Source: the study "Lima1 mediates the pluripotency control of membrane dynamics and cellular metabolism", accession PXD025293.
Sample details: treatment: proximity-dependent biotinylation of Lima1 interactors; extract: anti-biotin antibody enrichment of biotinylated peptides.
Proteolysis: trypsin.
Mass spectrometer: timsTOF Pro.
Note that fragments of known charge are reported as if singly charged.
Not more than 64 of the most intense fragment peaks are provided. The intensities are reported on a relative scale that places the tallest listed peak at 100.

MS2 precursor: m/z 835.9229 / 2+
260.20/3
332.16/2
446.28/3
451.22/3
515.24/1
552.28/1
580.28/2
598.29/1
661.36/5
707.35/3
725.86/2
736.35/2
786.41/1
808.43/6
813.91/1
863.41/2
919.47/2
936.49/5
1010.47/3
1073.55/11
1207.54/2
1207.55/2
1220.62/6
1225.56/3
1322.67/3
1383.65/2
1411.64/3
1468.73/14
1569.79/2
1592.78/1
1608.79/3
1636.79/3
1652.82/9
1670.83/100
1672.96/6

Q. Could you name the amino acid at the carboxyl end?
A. Lysine [K].

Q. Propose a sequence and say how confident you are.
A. TTFTFHQFSQWLK (99%)

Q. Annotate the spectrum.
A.
| m/z | ion |
|---|---|
| 1670.83 | precursor |
| 1468.73 | y11 |
| 1073.55 | y8 |
| 808.43 | y6 |
| 1220.62 | y9 |
| 936.49 | y7 |
| 661.36 | y5 |
| 1225.56 | b10 |
| 451.22 | b4 |
| 1411.64 | b11 |
| 260.20 | y2 |
| 446.28 | y3 |
| 1010.47 | b8 |
| 1569.79 | y12 |
| 1207.55 | b10-H2O |
| 919.47 | y7-NH3 |
| 332.16 | b3-H2O |
| 863.41 | b7 |
| 1383.65 | a11 |
| 725.86 | y11-H2O++ |
| 580.28 | b5-H2O |
| 598.29 | b5 |

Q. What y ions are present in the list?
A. y2, y3, y5, y6, y7, y8, y9, y11 and y12.

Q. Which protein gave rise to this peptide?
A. Lipase maturation factor 2 (Lmf2, Q8C3X8), residues 349 to 361.

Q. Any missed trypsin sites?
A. Count: 0.

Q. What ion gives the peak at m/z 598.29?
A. The peak at m/z 598.29 is the ion b5, which here means the first 5 residues (TTFTF), charge 1+.